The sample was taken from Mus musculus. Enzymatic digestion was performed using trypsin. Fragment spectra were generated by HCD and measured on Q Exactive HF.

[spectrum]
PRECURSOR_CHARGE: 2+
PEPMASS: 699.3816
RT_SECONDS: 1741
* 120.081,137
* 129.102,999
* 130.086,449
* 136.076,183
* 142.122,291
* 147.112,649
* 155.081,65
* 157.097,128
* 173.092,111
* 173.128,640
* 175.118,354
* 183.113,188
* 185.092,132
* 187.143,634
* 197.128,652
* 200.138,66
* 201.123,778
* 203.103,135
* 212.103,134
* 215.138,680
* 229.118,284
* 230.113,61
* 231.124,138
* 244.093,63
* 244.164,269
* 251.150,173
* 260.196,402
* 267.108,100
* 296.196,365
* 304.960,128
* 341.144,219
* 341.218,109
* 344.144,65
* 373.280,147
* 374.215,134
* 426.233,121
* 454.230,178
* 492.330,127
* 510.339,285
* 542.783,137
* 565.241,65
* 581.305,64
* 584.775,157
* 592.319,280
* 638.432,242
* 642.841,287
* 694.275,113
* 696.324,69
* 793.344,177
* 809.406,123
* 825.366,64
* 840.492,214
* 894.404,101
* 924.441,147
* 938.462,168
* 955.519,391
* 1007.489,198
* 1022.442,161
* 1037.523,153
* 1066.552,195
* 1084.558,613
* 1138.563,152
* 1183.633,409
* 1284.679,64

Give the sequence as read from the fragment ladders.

The precursor is at m/z 699.3816, its charge is 2+, and its neutral mass is 1396.749 Da.

y series, read from the C-terminus, beginning at water plus a proton (19.018):
y1 147.112: +128.094 = K
y2 260.196: +113.084 = L/I
y3 373.280: +113.084 = L/I
y4 510.339: +137.059 = H
y5 638.432: +128.093 = K
y7 840.492: +202.060 = a gap (could be A + M, or D + S, in either order)
y8 955.519: +115.027 = D
y9 1084.558: +129.039 = E
y10 1183.633: +99.075 = V
y11 1284.679: +101.046 = T
The whole peptide (MH+) lies 113.08 above the last y ion, matching L/I

Take a proton (1.007) as the start and read the b series from the N-terminus:
b2 215.138: +214.131 = a gap (could be L/I + T, in either order)
b? 1138.563: +923.425 = a gap that this step does not resolve
Subtracting water and the last b ion from MH+: 241.18 = a gap (could be K + L/I, in either order)

What the steps support is LTVED<202.060>KHLLK; they leave the rest open. Any L could be I.

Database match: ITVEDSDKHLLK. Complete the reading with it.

SD weighs 202.059, for the gap of 202.060.
Total: 1396.756 Da calculated, 1396.749 Da from the precursor.

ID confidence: high, 99%
Peak identities: y1-H2O (129.102); int TV (201.123); b2 (215.138); b2-H2O (197.128); y1 (147.112); int TV-CO (173.128); a2 (187.143); y9 (1084.558); y1-NH3 (130.086); y10 (1183.633); y2 (260.196); y8 (955.519); b3-H2O (296.196); y11²⁺ (642.841); y4 (510.339); int VE (229.118); y10²⁺ (592.319); y5 (638.432); y7 (840.492); y9-H2O (1066.552); int TV-H2O (183.113); int HL (251.150); b10 (1138.563); y3 (373.280); y9²⁺ (542.783); y4-H2O (492.330); int VED (344.144); y11 (1284.679)